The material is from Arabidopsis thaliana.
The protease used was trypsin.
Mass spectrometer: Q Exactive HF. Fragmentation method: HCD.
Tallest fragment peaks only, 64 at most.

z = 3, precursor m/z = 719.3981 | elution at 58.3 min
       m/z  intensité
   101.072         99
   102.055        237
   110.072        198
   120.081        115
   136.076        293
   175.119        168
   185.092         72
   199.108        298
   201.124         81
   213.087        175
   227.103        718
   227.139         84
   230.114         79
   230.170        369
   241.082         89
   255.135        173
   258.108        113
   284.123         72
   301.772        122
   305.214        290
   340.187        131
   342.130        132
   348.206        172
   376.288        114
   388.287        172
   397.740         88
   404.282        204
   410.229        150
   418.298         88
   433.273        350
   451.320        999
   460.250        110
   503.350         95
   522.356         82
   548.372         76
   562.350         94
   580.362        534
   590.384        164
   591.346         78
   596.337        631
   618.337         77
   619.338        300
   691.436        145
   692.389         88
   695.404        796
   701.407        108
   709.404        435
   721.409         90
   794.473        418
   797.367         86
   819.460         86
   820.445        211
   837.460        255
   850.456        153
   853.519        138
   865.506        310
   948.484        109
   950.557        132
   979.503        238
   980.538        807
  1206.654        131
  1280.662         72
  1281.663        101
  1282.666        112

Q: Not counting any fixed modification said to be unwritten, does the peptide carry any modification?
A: Yes, it has a TMTpro tag on the N-terminus and a TMTpro tag on K13.

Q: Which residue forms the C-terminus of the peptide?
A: Lysine [K].

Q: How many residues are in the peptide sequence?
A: Number of residues: 13.

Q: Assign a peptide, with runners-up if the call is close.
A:
1. [+304.2071]-QYVVADPEIQEEK[+304.2071] (confidence 99%)

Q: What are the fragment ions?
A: [(451.320, "y1"), (980.538, "b6"), (695.404, "b3"), (227.103, "int. PE"), (596.337, "b2"), (580.362, "y2"), (709.404, "y3"), (794.473, "b4"), (433.273, "b1"), (865.506, "b5"), (199.108, "int. PE-CO"), (136.076, "Imm-Y"), (305.214, "cleaved tag"), (837.460, "y4"), (102.055, "Imm-E"), (820.445, "y4-NH3"), (213.087, "int. DP"), (410.229, "y4-H2O²⁺"), (342.130, "int. DPE"), (950.557, "y5"), (340.187, "int. PEI"), (258.108, "int. QE"), (101.072, "Imm-Q"), (562.350, "y2-H2O"), (819.460, "y4-H2O"), (230.114, "int. QE-CO"), (185.092, "int. DP-CO"), (284.123, "int. ADP")]

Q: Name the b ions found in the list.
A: b1, b2, b3, b4, b5 and b6.

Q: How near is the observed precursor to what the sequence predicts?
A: Taking 719.3959 as the calculated m/z, the error equals +3.1 ppm.

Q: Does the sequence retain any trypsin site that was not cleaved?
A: None.